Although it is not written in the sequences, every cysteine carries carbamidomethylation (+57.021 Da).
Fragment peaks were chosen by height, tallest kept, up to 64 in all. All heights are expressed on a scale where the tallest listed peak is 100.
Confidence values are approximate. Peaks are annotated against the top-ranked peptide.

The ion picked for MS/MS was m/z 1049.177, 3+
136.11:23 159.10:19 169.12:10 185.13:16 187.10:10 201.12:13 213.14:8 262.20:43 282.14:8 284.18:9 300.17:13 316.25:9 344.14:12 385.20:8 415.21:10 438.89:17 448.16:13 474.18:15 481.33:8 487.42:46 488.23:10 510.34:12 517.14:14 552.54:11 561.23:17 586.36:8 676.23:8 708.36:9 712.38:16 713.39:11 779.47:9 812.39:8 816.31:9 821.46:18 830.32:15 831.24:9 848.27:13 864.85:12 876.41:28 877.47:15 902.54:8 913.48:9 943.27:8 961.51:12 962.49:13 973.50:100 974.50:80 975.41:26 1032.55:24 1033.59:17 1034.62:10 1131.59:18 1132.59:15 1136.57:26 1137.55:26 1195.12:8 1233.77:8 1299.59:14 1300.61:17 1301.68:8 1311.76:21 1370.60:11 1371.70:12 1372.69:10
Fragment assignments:
- y2 +SR, 262.20
- y4 +PD, 474.18
- y5 +S, 561.23
- y6 +F, 708.36
- y7 +A, 779.47
- y8 +P, 876.41
- y8++, 438.89
- y9 +P, 973.50
- y9++, 487.42
- y10 +Y, 1136.57
- y11 +Y, 1299.59
- y12 +A, 1370.60
- b3 +FYH, 448.16
- b5 +LD, 676.23
- b7 +TA, 848.27
- b8 +L, 961.51
- b8++, 481.33
- b9 +A, 1032.55
- b10 +V, 1131.59
- imm(Y), 136.11
- y8 13C, 877.47
- b9 13C, 1033.59
- b10 13C, 1132.59
- y12 13C, 1371.70
Ranking:
1. FYHLDTALAVLDDTTVAYYPPAFSPDSR	99%
PTMs: none; Backbone bonds with an ion: 16 of 27; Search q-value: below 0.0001; Neutral mass: 3144.509 Da; Order not fixed by the main ion series: F1-H3, L4-D5, T6-A7, L11-V16, P25-D26, S27-R28

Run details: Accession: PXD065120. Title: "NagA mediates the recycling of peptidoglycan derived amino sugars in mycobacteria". Species of origin: Mycolicibacterium smegmatis. The sample: material: whole cells; medium: Middlebrook 7H9; time: mid-exponential phase (OD600 0.8); genotype: nagA deletion mutant. Protein cleavage by trypsin. Instrument used: Orbitrap Fusion. Fragments were measured at unit resolution, so match them within 0.5 m/z.